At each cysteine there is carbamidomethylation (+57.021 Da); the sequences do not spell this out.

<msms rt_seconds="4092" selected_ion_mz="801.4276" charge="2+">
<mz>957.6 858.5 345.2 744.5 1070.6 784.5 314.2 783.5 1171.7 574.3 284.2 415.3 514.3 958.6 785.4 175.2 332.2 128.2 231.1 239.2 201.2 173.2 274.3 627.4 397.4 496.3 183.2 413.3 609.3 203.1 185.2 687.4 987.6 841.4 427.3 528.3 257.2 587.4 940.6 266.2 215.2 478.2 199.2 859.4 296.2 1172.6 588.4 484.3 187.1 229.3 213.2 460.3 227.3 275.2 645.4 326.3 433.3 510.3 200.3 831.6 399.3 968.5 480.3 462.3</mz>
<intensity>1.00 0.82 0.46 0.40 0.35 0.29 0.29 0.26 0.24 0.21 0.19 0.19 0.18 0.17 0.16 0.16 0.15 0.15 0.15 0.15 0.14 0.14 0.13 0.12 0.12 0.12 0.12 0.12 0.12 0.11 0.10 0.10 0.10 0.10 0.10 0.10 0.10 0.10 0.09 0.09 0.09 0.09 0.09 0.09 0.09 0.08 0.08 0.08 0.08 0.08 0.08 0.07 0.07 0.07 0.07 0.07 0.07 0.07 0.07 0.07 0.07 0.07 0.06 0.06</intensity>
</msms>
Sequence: VTTETIVNGINDGLR (99%)
Modifications: none; Molecular formula: C67H116N20O25; Monoisotopic mass: 1600.8420 Da; Bonds covered: 11 of 14; Neutral mass: 1600.841 Da
Fragment ions: y9 (957.6), y8 (858.5), y3 (345.2), y7 (744.5), y10 (1070.6), y11 (1171.7), y5 (574.3), b3-18 (284.2), b5-18 (514.3), y9 isotope (958.6), y1 (175.2), b2 (201.2), a2 (173.2), a3 (274.3), b6-18 (627.4), b2-18 (183.2), b4-18 (413.3), y6 (687.4), y8-17 or b8-17 (841.4), y9-17 (940.6), y8 isotope (859.4), y11 isotope (1172.6), y4 (460.3), b6 (645.4)

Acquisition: The digest was prepared with trypsin. What were the spectra measured on? Orbitrap Fusion Lumos. Expect fragment mass errors of up to 0.5 m/z.